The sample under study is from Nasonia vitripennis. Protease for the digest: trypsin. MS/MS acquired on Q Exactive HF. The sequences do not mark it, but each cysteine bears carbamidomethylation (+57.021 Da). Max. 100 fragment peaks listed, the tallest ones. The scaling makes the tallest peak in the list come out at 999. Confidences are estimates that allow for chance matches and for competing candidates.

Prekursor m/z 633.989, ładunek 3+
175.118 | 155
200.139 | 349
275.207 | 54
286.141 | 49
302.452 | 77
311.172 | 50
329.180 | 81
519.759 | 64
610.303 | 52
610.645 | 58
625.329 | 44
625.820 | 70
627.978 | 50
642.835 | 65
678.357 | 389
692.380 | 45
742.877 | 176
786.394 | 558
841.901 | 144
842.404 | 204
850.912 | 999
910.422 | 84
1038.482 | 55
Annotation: 175.12 = y1 | 200.14 = b2 | 311.17 = b3-18 | 329.18 = b3 | 627.98 = p-18(3+) | 642.84 = y11(2+) | 678.36 = y12(2+) | 692.38 = y6 | 742.88 = y13(2+) | 786.39 = y14(2+) | 841.90 = y15-18(2+) | 842.40 = y15-17(2+) | 850.91 = y15(2+)
Match: AKESEAGQHNRPSVPHR - fairly high
Modifications: none
Elemental formula: C78H126N30O26
Theoretical neutral mass: 1898.9460 Da
From protein: Mitogen-activated protein kinase kinase kinase kinase (A0A7M7G4Y6)
Residues: 388-404
Protein's organism: Nasonia vitripennis
Observed mass: 1898.945 Da